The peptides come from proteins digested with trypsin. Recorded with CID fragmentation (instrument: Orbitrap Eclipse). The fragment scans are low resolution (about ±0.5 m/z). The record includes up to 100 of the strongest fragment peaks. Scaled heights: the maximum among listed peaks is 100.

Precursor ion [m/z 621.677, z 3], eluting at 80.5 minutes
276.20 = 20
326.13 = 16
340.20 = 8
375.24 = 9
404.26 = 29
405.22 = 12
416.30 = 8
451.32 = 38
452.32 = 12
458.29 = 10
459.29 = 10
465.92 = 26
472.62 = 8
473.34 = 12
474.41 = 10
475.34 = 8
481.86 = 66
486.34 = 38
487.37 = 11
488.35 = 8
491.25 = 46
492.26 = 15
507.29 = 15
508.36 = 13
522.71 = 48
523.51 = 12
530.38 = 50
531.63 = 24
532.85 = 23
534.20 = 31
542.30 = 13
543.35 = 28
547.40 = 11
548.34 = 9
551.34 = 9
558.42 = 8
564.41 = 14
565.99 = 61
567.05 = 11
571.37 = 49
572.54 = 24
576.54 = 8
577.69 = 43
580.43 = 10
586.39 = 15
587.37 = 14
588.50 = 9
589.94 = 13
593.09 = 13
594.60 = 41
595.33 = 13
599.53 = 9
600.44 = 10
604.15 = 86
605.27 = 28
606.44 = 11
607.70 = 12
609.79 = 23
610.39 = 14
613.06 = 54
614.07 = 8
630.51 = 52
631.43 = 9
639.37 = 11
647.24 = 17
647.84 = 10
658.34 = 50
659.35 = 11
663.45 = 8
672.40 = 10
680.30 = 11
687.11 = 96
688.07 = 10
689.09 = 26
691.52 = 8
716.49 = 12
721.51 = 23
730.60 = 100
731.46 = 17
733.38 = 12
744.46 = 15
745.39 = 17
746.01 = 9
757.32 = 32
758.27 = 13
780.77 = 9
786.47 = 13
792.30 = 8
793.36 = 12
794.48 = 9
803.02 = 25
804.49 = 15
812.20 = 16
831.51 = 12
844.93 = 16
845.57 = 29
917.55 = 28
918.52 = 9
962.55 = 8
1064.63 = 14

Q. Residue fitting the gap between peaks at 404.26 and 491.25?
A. The difference is 86.99, which corresponds to serine (S), residue mass 87.03.

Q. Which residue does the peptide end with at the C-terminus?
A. R = arginine.

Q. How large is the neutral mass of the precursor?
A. The value is 1862.009 Da, the product of (m/z − 1.00728) and 3.

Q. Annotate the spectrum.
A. y(2) (276.20) | y(3) (404.26) | y(4) (491.25) | y(4) 13C (492.26) | b(7)^2 (530.38) | b(8)^2 (565.99) | y(5) (604.15) | y(5) 13C (605.27) | b(9)^2 (630.51) | b(10)^2 (687.11) | b(11)^2 (730.60) | y(6) (733.38) | y(7) (804.49) | b(5) (831.51) | b(13)^2 (844.93)

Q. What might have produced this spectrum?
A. [TMTpro]-INVAEVEAELSQTR
Probability: 0.99
Other contenders: none found

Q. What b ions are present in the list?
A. b5, b7, b8, b9, b10, b11 and b13.

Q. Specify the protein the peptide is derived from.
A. Zinc finger and BTB domain-containing protein 37 (ZBTB37, Q5TC79), residues 129 to 142.

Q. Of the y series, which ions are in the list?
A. y2, y3, y4, y5, y6 and y7.